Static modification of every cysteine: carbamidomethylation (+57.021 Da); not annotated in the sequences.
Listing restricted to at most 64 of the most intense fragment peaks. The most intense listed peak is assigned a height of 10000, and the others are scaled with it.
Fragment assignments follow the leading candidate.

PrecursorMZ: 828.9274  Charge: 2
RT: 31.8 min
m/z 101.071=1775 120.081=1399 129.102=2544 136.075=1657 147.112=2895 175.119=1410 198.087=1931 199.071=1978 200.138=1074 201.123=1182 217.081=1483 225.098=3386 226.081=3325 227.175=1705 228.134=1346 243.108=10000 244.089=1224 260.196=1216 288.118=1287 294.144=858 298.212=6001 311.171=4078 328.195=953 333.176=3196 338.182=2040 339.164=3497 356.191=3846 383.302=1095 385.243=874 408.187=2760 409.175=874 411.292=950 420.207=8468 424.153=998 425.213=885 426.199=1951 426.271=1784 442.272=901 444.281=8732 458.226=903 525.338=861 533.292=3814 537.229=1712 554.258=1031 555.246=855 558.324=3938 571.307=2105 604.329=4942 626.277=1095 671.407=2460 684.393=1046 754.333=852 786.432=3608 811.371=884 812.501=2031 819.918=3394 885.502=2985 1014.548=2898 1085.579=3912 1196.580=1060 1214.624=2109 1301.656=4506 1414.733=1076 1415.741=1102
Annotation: 147.112 y1 +K, 260.196 y2 +I, 444.281 y4 +PS, 558.324 y5 +N, 671.407 y6 +I, 786.432 y7 +D, 885.502 y8 +V, 1014.548 y9 +E, 1085.579 y10 +A, 1214.624 y11 +E, 1301.656 y12 +S, 1414.733 y13 +I, 243.108 b2 +QN, 356.191 b3 +I, 129.102 y1-18, 426.271 y4-18, 225.098 b2-18, 226.081 b2-17, 338.182 b3-18, 339.164 b3-17, 425.213 b4-18, 426.199 b4-17, 554.258 b5-18, 626.277 b6-17, 754.333 b7-18, 101.071 a1, 328.195 a3, 819.918 precursor-18^2+, 199.071 int(SE-18), 200.138 int(NI-28), 201.123 int(IS), 217.081 int(SE), 228.134 int(NI), 288.118 int(SEA), 1415.741 y13 isotope
Ranking:
1) QNISEAEVDINPSIK - 99%
Elemental formula: C70H117N19O27
Error: +2.2 ppm
Matched intensity: 60%

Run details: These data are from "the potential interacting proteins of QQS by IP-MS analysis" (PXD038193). Organism of origin: Arabidopsis thaliana. Sample conditions: material: anthers; time: flower stage 12-15; genotype: wild type; extract: anti-FLAG immunoprecipitation. Proteins were proteolysed with trypsin. MS2 spectra: HCD, acquired on LTQ.